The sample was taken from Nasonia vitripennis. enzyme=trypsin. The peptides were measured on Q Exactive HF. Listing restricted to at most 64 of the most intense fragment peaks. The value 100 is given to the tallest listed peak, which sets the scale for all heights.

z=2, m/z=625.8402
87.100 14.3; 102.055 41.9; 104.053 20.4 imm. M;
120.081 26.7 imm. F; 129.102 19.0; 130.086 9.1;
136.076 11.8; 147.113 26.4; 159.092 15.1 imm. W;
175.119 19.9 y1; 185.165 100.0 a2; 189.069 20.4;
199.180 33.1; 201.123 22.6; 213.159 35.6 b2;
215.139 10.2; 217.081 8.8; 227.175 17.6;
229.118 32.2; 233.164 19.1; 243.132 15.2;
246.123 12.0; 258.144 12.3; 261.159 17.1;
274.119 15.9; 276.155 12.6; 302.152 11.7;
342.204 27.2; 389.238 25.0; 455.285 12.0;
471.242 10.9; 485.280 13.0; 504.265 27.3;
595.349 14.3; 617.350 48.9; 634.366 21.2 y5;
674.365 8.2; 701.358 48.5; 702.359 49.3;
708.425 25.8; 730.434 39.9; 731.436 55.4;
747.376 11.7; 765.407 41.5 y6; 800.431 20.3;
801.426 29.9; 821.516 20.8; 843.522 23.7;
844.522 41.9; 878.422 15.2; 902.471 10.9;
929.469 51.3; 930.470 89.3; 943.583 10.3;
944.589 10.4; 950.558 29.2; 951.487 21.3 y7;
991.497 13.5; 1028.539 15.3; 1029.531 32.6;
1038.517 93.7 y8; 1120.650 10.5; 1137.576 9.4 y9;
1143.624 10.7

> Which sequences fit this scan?
- IVSWMQAFIR 0.99
Probable co-eluting peptide: SRLQSEVEVLIIDLEK (3+, m/z 624.35): 147.113 y1, 276.155 y2, 389.238 y3, 485.280 b4, 504.265 y4, 617.350 y5, 701.358 b6, 730.434 y6, 843.522 y7, 929.469 b8, 1028.539 b9